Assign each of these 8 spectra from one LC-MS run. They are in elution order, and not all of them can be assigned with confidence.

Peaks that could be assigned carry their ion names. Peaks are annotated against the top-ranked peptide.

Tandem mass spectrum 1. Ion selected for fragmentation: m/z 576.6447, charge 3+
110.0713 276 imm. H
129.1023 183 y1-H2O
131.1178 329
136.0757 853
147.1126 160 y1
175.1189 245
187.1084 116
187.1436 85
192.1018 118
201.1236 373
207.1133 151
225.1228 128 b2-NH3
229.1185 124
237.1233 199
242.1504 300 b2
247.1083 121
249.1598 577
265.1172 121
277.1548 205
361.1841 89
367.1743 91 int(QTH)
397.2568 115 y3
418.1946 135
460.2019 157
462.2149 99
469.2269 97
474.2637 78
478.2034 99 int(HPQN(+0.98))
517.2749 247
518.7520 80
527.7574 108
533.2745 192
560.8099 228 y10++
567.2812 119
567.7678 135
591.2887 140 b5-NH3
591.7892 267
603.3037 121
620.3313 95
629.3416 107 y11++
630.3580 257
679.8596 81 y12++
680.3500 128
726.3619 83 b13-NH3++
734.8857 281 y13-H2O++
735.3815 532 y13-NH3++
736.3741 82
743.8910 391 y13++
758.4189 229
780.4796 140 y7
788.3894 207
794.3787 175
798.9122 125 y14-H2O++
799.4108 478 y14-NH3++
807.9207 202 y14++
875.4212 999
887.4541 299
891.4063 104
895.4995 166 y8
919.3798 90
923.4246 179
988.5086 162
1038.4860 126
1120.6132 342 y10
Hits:
1. LQQTHPQN(+0.98)AAQIHLK (confident, 98%)
Bonds covered: 9 of 14
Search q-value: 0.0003

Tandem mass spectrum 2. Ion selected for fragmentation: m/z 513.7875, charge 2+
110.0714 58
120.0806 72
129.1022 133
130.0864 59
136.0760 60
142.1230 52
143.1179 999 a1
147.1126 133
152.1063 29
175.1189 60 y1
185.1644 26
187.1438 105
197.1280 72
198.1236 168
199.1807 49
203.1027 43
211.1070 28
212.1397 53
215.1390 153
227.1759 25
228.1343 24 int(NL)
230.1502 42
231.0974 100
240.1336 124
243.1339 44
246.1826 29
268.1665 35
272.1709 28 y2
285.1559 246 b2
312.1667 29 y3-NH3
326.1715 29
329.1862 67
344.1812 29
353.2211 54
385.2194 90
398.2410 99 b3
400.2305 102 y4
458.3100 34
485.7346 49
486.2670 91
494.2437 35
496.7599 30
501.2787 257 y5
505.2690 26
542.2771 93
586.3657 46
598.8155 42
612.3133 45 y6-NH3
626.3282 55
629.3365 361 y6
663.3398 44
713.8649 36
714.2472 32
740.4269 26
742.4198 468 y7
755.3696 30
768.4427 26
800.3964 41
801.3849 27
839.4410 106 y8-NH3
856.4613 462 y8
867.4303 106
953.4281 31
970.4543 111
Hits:
1. (+57.02)-LNLQTAGPR (fairly confident, 85%)
Bonds covered: 7 of 8
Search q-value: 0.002

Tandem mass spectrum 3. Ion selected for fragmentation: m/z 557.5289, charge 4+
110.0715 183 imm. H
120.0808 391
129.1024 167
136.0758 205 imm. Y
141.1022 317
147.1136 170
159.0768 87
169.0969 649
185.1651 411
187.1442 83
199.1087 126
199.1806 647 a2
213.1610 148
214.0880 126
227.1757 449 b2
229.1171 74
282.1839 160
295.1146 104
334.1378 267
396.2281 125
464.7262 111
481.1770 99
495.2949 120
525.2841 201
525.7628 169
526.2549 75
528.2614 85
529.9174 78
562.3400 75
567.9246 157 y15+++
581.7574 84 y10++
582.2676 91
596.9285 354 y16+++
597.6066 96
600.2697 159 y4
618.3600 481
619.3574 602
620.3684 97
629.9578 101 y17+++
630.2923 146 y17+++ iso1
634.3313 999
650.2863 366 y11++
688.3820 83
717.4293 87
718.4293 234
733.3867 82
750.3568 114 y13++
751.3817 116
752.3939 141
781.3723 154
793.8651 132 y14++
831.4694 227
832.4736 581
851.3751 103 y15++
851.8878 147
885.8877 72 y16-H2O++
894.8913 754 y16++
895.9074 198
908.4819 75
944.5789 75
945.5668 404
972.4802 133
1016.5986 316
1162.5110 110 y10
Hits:
1. LLLVSN(+0.98)STVHGGGYLDHC(+57.02)QR (fairly confident, 90%)
Bonds covered: 9 of 19
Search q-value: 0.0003

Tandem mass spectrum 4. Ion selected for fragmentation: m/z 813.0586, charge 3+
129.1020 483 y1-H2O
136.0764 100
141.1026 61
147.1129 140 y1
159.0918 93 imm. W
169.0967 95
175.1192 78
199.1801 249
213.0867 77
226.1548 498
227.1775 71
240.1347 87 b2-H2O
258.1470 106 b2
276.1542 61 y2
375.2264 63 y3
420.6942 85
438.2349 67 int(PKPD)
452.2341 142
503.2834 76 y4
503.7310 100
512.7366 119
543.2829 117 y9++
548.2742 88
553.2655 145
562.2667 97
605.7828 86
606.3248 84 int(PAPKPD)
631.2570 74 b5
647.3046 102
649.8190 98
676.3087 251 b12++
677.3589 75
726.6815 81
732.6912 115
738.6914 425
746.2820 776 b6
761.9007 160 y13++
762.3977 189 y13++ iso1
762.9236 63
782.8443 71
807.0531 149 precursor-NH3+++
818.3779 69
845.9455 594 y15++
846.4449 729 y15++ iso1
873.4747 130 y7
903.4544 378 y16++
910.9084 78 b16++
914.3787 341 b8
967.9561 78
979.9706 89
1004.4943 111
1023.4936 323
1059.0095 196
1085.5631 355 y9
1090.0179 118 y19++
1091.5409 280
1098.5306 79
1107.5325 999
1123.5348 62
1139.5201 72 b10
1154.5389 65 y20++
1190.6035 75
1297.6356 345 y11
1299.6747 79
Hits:
1. KEEDEDPAPKPDPDAWIQVEK as its M+1 isotope (confident, 99%)
Bonds covered: 13 of 20
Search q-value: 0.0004

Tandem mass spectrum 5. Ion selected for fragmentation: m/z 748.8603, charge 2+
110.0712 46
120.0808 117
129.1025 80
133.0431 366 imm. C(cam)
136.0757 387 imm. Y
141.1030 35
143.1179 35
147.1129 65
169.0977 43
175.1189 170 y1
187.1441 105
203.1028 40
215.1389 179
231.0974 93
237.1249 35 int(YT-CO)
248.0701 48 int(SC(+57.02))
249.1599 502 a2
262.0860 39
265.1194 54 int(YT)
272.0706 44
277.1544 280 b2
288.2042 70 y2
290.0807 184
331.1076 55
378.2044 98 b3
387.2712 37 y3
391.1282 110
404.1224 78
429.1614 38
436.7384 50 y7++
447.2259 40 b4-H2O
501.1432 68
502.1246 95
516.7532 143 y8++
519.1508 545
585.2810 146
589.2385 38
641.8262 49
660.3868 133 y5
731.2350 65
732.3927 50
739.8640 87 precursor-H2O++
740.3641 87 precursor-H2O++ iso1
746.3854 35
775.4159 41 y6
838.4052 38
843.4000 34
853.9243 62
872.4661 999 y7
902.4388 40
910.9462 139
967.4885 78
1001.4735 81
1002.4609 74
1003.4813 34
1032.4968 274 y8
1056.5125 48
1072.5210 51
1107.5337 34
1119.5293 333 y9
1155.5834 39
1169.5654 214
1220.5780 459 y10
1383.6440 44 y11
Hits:
1. LYTSC(+57.02)PDC(+57.02)LVLR (fairly confident, 90%)
Bonds covered: 10 of 11
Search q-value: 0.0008
Cleavage: one end was not made by the enzyme

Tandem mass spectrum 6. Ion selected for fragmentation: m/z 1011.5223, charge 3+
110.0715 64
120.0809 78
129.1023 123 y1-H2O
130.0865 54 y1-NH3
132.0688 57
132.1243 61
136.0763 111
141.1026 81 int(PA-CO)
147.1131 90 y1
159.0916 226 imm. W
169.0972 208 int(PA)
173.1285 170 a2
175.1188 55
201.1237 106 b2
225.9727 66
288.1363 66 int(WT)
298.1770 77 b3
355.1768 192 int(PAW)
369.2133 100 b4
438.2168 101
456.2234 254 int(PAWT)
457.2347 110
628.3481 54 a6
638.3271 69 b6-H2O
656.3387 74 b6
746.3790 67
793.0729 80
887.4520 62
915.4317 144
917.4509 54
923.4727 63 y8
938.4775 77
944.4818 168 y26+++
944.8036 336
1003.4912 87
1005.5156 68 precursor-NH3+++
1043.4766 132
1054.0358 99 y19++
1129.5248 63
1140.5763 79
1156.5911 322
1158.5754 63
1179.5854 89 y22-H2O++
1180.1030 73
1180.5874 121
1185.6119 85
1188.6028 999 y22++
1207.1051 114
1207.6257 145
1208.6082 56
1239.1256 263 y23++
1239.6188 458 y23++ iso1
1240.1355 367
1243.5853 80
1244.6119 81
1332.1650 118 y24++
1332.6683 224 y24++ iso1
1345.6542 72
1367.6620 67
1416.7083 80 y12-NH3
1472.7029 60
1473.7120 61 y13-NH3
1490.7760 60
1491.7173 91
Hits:
1. SLPAWTPTATSTIVDGQRPEGMSLM(+15.99)QLK as its M+1 isotope (tentative, 60%)
2. SLPAWTPTATSTIVDGQRPEGM(+15.99)SLMQLK as its M+1 isotope (doubtful, 30%)
Localization is not certain.

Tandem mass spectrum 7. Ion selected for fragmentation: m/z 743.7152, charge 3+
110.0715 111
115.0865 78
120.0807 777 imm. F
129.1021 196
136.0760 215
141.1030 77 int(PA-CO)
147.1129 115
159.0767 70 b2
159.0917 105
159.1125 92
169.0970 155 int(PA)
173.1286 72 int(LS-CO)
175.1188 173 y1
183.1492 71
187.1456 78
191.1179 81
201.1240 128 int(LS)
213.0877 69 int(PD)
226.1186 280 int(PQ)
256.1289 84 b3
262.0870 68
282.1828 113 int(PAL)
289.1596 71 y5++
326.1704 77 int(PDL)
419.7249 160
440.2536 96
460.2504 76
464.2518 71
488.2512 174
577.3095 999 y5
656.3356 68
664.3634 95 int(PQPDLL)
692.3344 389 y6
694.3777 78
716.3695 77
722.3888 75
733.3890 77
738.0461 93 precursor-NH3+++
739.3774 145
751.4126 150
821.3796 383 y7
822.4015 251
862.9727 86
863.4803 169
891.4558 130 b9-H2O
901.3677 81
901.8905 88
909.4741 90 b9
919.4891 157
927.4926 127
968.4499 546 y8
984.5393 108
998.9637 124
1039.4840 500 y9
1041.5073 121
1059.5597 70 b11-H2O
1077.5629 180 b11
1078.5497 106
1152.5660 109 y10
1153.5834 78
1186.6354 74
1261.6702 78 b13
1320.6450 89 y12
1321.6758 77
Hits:
1. ASPQPDLLSPALAFEDPSAFR (confident, 99%)
Bonds covered: 10 of 20
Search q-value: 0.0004
Cleavage: one end was not made by the enzyme

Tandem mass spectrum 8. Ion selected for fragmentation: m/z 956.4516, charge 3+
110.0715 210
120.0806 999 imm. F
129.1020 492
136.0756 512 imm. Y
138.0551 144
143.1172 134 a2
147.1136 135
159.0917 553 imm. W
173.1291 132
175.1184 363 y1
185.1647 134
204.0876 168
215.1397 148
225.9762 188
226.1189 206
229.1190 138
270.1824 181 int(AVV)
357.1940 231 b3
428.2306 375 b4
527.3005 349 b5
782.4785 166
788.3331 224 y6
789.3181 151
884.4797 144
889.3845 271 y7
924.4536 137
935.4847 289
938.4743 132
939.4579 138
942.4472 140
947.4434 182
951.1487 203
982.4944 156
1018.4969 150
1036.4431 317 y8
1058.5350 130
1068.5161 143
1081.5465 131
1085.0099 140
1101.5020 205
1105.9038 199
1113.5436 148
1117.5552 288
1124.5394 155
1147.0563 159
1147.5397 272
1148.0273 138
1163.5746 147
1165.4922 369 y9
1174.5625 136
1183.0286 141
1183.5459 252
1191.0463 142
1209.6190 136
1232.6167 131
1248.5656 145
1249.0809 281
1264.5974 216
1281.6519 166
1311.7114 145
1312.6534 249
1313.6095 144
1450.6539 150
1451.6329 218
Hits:
1. GLWAVVNNAGVSTFGEVEFTSM(+15.99)DTYR as its M+1 isotope (fairly confident, 85%)
Bonds covered: 8 of 25
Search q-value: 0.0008

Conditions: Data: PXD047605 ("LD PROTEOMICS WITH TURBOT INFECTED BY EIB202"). Sample: Scophthalmus maximus. Conditions of this sample: material: liver lipid droplets; time: 48 hours post-injection; treatment: PBS injection (control). Protein cleavage by trypsin. Spectra were recorded on Q Exactive HF using HCD fragmentation.